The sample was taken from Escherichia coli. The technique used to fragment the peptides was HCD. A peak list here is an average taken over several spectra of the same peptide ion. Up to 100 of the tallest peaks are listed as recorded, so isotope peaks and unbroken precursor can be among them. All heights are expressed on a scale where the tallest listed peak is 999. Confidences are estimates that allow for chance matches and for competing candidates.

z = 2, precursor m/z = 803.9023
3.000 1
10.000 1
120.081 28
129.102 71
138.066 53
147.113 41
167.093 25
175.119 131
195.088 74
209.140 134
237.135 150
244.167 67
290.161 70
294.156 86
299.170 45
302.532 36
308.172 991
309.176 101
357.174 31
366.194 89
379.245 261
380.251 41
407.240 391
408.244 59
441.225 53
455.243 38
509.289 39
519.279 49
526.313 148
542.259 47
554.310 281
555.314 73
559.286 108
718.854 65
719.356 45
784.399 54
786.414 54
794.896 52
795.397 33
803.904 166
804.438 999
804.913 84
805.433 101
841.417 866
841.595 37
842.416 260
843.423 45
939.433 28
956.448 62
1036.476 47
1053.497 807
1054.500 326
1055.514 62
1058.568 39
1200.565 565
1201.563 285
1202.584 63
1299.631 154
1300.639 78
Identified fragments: 175.119 is y1 +R | 559.286 is y5 | 784.399 is y7 +PQ | 841.417 is y8 +G | 956.448 is y9 +D | 1053.497 is y10 +P | 1200.565 is y11 +F | 1299.631 is y12 +V | 718.854 is y13^2+ +H | 308.172 is b3 +LGH | 407.240 is b4 +V | 554.310 is b5 +F | 542.259 is y5-NH3 | 1036.476 is y10-NH3 | 290.161 is b3-H2O | 379.245 is a4 | 526.313 is a5 | 794.896 is parent-H2O^2+ | 803.904 is parent^2+ | 167.093 is int(GH-CO) | 195.088 is int(GH) | 209.140 is int(HV-CO) | 237.135 is int(HV) | 294.156 is int(GHV) | 441.225 is int(GHVF) | 120.081 is imm F | 309.176 is b3 iso1 | 380.251 is a4 iso1 | 408.244 is b4 iso1 | 555.314 is b5 iso1 | 719.356 is y13^2+ iso1 | 795.397 is parent-H2O^2+ iso1 | 842.416 is y8 iso1 | 843.423 is y8 iso2 | 1054.500 is y10 iso1 | 1055.514 is y10 iso2 | 1201.563 is y11 iso1 | 1202.584 is y11 iso2 | 1300.639 is y12 iso1
Top candidate: LGHVFPDGPQPTGER 0.99
Modified residues: none; Formula: C71H107N21O22; Calculated monoisotopic mass: 1605.7900 Da; Matched intensity: 79%; Bond coverage: 9 of 14; Protein: Peptide methionine sulfoxide reductase MsrB (msrB, P0A746); Position in protein: 102-116; Order not shown by the fragments: L1-G2, P9-Q10, P11-E14